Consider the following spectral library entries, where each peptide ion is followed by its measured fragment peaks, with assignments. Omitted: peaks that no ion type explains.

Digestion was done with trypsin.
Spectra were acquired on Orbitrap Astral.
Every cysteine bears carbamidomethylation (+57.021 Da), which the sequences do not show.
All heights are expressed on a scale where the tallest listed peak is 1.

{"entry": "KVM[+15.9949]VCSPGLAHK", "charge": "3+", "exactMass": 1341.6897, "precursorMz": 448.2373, "mz_array": [110.071,129.102,130.086,133.043,147.113,284.171,311.687,355.207,375.205,474.273,476.260,525.313,622.366,634.304,709.400,721.336], "intensity_array": [0.164,0.393,0.163,0.267,0.191,0.300,0.578,0.442,0.157,0.426,0.194,0.608,1.000,0.188,0.185,0.272], "annotation": ["Imm-H","y1-H2O+","y1-NH3+","Imm-C(cam)","y1+","y2+","y6++","y3+","b3+","b4+","int PGLAH","y5+","y6+","b5+","y7+","b6+"]}
How sure: firm

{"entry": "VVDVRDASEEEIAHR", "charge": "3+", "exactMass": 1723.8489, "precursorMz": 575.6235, "mz_array": [171.149,175.119,199.143,383.214,496.297,625.343,706.347,706.850,763.862,813.395], "intensity_array": [0.670,0.355,0.300,0.243,0.192,0.216,0.432,0.461,1.000,0.476], "annotation": ["a2+","y1+","b2+","y3+","y4+","y5+","y12++","y12++ M+1","y13++","y14++"]}
How sure: firm

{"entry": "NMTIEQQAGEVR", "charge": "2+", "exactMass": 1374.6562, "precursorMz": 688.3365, "mz_array": [175.119,218.095,246.090,274.187,329.127,347.138,442.212,460.251,531.288,659.347,787.404,898.438,916.448,1029.530,1130.576], "intensity_array": [0.391,0.619,0.822,0.353,0.527,0.443,0.189,0.248,0.475,0.405,0.564,0.295,1.000,0.589,0.708], "annotation": ["y1+","a2+","b2+","y2+","b3-H2O+","b3+","b4-H2O+","y4+","y5+","y6+","y7+","y8-H2O+","y8+","y9+","y10+"]}
How sure: firm